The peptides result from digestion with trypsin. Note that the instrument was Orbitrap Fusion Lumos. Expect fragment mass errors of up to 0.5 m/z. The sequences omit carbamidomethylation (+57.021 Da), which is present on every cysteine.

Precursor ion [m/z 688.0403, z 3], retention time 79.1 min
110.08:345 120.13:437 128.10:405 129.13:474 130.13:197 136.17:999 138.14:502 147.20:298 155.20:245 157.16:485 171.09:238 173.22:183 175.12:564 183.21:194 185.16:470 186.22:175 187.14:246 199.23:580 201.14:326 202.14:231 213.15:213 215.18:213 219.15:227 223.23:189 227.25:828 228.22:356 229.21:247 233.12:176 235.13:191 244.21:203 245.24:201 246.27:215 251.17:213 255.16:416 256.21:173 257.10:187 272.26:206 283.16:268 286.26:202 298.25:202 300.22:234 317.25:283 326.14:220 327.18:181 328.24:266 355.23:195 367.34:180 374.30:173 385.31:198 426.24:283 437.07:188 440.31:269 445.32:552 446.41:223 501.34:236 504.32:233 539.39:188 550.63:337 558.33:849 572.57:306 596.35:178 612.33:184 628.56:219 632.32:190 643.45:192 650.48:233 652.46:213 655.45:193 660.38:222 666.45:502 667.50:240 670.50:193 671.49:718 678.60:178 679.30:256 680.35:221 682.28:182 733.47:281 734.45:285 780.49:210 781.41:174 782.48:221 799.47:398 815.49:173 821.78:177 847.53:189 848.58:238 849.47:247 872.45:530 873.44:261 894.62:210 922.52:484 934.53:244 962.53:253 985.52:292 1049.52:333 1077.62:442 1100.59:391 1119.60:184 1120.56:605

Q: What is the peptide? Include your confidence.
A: LGLRPDYGIDYQLLQAAR [0.99]

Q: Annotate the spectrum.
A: 136.17: Imm-Y, 558.33: y5, 671.49: y6, 175.12: y1, 445.32: y4, 872.45: b8, 157.16: y1-H2O, 1077.62: y9, 799.47: y7, 1100.59: b10, 550.63: b10++, 985.52: b9, 317.25: y3, 440.31: b4, 962.53: y8, 171.09: b2, 300.22: y3-NH3, 446.41: y4 M+1, 782.48: y7-NH3, 246.27: y2, 652.46: b6, 632.32: b11++, 539.39: y9++, 682.28: precursor-H2O+++, 815.49: b7

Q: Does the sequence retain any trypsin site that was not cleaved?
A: No, none.

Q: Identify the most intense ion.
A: m/z 136.17 is identified as Imm-Y, representing the immonium ion of tyrosine.